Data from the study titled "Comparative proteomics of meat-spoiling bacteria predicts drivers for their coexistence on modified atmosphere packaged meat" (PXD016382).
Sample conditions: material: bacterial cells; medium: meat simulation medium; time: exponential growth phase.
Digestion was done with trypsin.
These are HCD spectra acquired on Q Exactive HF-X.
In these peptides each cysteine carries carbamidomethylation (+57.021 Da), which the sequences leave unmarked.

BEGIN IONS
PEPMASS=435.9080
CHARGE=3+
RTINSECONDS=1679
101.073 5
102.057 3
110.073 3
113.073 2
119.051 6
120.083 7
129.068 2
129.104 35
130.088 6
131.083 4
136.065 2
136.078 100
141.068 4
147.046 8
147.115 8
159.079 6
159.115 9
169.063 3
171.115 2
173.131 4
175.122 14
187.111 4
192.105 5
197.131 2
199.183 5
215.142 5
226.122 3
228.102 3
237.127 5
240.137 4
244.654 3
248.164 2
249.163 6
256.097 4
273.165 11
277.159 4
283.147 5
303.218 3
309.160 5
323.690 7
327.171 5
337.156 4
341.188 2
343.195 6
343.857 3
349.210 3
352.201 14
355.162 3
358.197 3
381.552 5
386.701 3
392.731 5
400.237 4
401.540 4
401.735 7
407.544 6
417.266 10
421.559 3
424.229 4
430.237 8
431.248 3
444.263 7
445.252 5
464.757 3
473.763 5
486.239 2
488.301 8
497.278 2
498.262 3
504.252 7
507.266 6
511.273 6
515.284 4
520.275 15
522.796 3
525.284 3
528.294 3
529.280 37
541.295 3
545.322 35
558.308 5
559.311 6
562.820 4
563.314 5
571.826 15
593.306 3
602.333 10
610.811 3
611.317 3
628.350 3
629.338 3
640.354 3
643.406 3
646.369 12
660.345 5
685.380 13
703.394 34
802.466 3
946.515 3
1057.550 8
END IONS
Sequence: YLT(-18.01)GSVGTGANKR
Estimated confidence: fairly high
Chemical formula: C56H92N18O18 | Calculated monoisotopic mass: 1304.6837 Da | Precursor error: +14.1 ppm | Bonds covered: 12 of 12 | Protein: Peptidoglycan binding domain protein (BN424_mp0035, A0A1Z5AWZ2) | Measured neutral mass: 1304.702 Da | Stretches of unproven order: none
Peaks accounted for: 101.073 is int GA-28 | 113.073 is int T(-18.01)G-28 | 129.068 is int GA | 131.083 is int GT-28 | 136.078 is immonium Y | 141.068 is int T(-18.01)G | 159.079 is int GT | 159.115 is int SV-28 | 175.122 is y(1) | 187.111 is int SV | 197.131 is int LT(-18.01) | 228.102 is int T(-18.01)GS | 244.654 is y(4)^2 | 249.163 is a(2) | 273.165 is y(5)^2 | 277.159 is b(2) | 303.218 is y(2) | 323.690 is y(6)^2 | 327.171 is int T(-18.01)GSV | 341.188 is int LT(-18.01)GS | 343.195 is y(7)-18^2 | 343.857 is y(11)^3 | 352.201 is y(7)^2 | 381.552 is y(12)^3 | 392.731 is y(8)-18^2 | 400.237 is y(3)-17 | 401.735 is y(8)^2 | 417.266 is y(3) | 430.237 is prec-17^3 | 445.252 is y(9)^2 | 464.757 is y(10)-18^2 | 473.763 is y(10)^2 | 486.239 is b(5)-18 | 488.301 is y(4) | 504.252 is b(5) | 515.284 is y(11)^2 | 528.294 is y(5)-17 | 545.322 is y(5) | 562.820 is y(12)-18^2 | 563.314 is y(12)-17^2 | 571.826 is y(12)^2 | 646.369 is y(6) | 660.345 is b(7) | 685.380 is y(7)-18 | 703.394 is y(7) | 802.466 is y(8) | 946.515 is y(10)